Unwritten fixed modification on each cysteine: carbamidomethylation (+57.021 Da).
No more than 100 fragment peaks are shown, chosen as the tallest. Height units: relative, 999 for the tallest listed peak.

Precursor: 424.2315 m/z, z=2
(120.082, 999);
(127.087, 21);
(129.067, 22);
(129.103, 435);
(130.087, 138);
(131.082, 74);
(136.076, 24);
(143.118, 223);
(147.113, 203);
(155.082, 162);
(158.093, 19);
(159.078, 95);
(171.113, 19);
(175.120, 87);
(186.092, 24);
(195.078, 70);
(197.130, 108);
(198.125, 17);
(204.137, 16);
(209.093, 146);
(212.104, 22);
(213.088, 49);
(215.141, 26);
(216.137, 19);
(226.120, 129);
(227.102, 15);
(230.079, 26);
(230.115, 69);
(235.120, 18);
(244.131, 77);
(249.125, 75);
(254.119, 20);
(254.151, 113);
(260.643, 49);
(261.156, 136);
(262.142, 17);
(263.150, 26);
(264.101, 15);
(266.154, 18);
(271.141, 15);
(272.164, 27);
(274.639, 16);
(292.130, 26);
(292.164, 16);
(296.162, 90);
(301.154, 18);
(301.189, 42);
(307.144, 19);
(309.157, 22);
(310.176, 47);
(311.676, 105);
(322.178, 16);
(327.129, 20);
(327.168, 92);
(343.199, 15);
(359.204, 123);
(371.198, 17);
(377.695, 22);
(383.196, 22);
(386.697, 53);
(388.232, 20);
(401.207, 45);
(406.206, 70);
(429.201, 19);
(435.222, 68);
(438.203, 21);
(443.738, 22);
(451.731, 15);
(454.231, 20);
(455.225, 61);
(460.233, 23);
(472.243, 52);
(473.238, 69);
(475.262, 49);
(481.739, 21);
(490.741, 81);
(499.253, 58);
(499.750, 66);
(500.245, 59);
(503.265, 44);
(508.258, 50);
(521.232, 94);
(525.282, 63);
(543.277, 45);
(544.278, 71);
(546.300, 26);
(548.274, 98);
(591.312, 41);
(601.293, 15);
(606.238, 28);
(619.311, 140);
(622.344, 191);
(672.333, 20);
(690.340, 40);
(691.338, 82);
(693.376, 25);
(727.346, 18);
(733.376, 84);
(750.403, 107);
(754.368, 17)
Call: PGAPHNVR
Match confidence: 99%
Could also be: n/a
Molecular formula: C36H58N14O10
Error: +2.8 ppm
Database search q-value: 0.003
Residues the ladder does not order: N6-V7
Fragment annotation:
a(2)	127.087
b(2)	155.082
y(1)-NH3	158.093
y(1)	175.120
a(3)	198.125
b(3)	226.120
y(4) 2+	263.150
y(5) 2+	311.676
y(3)	388.232
b(5)	460.233
y(5)	622.344
y(6)	693.376
y(7)-NH3	733.376
y(7)	750.403

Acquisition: The sample was obtained from Arabidopsis thaliana. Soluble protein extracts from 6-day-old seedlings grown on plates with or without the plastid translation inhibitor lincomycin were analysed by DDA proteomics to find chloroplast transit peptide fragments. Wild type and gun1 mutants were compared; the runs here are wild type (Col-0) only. Sample details: strain: Col-0; genotype: wild type; material: seedlings (cotyledons); treatment: none (no lincomycin); time: 6 days after sowing; extract: soluble protein fraction. The digest was prepared with trypsin. Mass spectrometer: Q Exactive.